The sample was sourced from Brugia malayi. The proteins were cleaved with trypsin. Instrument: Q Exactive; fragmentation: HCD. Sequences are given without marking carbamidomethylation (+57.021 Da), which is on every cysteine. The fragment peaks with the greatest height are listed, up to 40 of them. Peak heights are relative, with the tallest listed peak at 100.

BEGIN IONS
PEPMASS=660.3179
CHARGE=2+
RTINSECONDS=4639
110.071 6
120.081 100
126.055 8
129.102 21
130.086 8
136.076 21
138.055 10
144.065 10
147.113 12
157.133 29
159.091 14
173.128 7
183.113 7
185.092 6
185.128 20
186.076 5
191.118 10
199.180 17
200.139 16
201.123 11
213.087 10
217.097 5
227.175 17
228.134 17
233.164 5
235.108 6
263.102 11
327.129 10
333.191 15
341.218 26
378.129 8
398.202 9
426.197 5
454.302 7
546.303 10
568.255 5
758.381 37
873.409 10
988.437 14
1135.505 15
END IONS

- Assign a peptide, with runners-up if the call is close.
  LAFDDPDGGVWK
Est. probability: 0.99

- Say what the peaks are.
  120.081 is immonium F, 129.102 is y1-H2O+, 130.086 is y1-NH3+, 147.113 is y1+, 157.133 is a2+, 159.091 is immonium W, 185.092 is int. DP-CO, 185.128 is b2+, 213.087 is int. DP, 235.108 is int. FD-CO, 263.102 is int. FD, 327.129 is int. PDGG, 333.191 is y2+, 378.129 is int. FDD, 426.197 is int. PDGGV, 546.303 is y5+, 568.255 is y10++, 758.381 is y7+, 873.409 is y8+, 988.437 is y9+, 1135.505 is y10+

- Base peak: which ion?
  The signal at m/z 120.081 corresponds to immonium F, namely the immonium ion of phenylalanine.